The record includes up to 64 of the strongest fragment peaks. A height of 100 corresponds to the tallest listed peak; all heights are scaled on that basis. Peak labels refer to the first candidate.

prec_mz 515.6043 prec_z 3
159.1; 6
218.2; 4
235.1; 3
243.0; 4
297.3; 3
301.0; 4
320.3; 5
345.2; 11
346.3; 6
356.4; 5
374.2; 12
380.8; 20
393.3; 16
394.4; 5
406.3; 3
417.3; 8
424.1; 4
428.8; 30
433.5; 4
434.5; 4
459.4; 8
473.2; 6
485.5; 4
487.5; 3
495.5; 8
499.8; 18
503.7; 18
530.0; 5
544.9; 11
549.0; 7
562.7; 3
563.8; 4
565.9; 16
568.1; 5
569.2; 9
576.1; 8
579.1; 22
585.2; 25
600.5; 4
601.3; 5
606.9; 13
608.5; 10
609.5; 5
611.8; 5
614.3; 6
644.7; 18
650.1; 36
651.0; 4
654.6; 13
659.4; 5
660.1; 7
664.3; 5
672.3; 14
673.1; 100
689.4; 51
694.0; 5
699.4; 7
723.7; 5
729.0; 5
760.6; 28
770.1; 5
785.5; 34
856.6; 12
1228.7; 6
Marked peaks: y2 at 218.2; y4 at 374.2; y6 at 689.4; y6++ at 345.2; y7 at 760.6; y7++ at 380.8; y13++ at 694.0; b4 at 417.3; b6 at 601.3; b7 at 672.3; b8 at 785.5; b8++ at 393.3; b9 at 856.6; b9++ at 428.8; b12 at 1228.7
Peptide call: SAEEIAALAWEGVAK (very high)
PTMs: none
Error: +1.8 ppm
Bonds covered: 9 of 14
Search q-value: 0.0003
Precursor neutral mass: 1543.791 Da

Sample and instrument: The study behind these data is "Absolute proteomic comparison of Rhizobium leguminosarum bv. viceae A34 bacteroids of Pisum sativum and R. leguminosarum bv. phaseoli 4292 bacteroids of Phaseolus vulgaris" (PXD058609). The sample: material: root nodule bacteroids. Proteolysis was carried out with trypsin. Fragment spectra were generated by CID and measured on LTQ Orbitrap. MS2 resolution: low (0.5 m/z tolerance).